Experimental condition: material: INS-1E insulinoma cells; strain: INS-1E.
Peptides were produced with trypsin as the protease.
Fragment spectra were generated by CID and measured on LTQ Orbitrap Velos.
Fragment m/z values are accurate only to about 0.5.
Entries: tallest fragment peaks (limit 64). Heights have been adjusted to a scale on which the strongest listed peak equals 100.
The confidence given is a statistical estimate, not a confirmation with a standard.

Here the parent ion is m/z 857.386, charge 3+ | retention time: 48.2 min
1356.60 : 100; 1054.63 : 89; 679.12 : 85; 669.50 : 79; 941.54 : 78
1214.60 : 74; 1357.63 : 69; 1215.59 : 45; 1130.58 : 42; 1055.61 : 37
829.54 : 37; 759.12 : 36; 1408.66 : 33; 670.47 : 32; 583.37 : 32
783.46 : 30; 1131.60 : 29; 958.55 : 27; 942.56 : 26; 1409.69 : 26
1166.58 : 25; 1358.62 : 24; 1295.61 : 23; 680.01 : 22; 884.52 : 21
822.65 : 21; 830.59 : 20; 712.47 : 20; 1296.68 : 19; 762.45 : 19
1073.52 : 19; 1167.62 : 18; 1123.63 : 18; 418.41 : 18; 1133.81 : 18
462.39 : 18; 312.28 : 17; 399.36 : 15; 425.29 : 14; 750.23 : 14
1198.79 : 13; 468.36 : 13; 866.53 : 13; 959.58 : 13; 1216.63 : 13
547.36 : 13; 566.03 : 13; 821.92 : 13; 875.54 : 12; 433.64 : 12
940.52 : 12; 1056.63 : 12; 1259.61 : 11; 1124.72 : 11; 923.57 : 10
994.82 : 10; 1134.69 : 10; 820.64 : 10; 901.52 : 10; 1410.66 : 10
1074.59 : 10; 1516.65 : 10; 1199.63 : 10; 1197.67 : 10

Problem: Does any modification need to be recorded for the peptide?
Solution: Yes: an iTRAQ 8-plex tag on the N-terminus, carbamidomethylation on C8 and carbamidomethylation on C14.

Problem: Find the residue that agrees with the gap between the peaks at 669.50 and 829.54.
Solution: The residue matching the gap of 160.04 is cysteine (C) with carbamidomethylation, residue mass 160.03.

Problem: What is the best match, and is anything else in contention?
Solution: [iTRAQ8plex]-YDEATGLC[Carbamidomethyl]PEGDEC[Carbamidomethyl]PFLHR 99%

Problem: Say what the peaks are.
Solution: {"312.28": "y2", "425.29": "y3", "669.50": "y5", "829.54": "y6", "958.55": "y7", "1073.52": "y8", "1130.58": "y9", "566.03": "y9²⁺", "1259.61": "y10", "1356.60": "y11", "679.12": "y11²⁺", "1516.65": "y12", "759.12": "y12²⁺", "994.82": "y17²⁺", "468.36": "b1", "583.37": "b2", "712.47": "b3", "783.46": "b4", "884.52": "b5", "941.54": "b6", "1054.63": "b7", "1214.60": "b8", "1198.79": "b18²⁺", "940.52": "y7-H2O", "866.53": "b5-H2O", "923.57": "b6-H2O", "670.47": "y5 M+1", "830.59": "y6 M+1", "942.56": "b6 M+1", "959.58": "y7 M+1", "1055.61": "b7 M+1", "1074.59": "y8 M+1", "1131.60": "y9 M+1", "1215.59": "b8 M+1", "1357.63": "y11 M+1"}

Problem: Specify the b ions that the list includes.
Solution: b1, b2, b3, b4, b5, b6, b7, b8 and b18.